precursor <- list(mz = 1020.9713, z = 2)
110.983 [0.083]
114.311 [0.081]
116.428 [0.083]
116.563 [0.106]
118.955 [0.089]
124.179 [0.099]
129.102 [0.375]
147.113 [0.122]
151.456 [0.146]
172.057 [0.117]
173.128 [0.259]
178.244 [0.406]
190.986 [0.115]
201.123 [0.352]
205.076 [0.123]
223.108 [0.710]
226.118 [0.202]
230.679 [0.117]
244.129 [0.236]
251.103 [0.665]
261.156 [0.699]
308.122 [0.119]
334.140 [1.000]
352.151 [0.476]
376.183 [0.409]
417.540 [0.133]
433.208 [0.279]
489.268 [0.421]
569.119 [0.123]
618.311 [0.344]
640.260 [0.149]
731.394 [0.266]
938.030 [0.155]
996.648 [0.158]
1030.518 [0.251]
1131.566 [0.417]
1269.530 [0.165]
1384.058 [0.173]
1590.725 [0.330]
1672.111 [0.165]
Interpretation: SYTVTDNETGNQLEIDNK, 0.99
Modifications: none | Elemental formula: C84H133N23O36 | Theoretical neutral mass: 2039.9284 Da | Mass error: -0.2 ppm | Explained intensity: 71% | Cleavages seen: 11 of 17 | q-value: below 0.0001 | Neutral mass: 2039.928 Da
Fragment annotation: 334.140 = b3-H2O; 223.108 = a2; 261.156 = y2; 251.103 = b2; 352.151 = b3; 489.268 = y4; 1131.566 = y10; 376.183 = y3; 129.102 = y1-H2O; 201.123 = int. TV; 618.311 = y5; 1590.725 = y14; 433.208 = b4-H2O; 731.394 = y6; 173.128 = int. TV-CO; 1030.518 = y9; 244.129 = y2-NH3; 147.113 = y1

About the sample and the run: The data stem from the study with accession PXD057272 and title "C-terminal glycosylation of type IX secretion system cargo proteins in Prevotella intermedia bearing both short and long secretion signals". Biological source: Prevotella intermedia ATCC 25611 = DSM 20706. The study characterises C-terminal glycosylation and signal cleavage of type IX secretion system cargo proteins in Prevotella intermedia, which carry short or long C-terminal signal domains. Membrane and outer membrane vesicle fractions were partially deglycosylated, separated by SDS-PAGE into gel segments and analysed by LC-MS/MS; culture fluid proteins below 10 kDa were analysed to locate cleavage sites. Recorded for this sample: strain: ATCC 25611; medium: brain-heart infusion and tryptic soy broth with hemin, vitamin K and cysteine; time: 24 h growth. Proteins were proteolysed with trypsin. For these measurements the instrument was Orbitrap Fusion Lumos.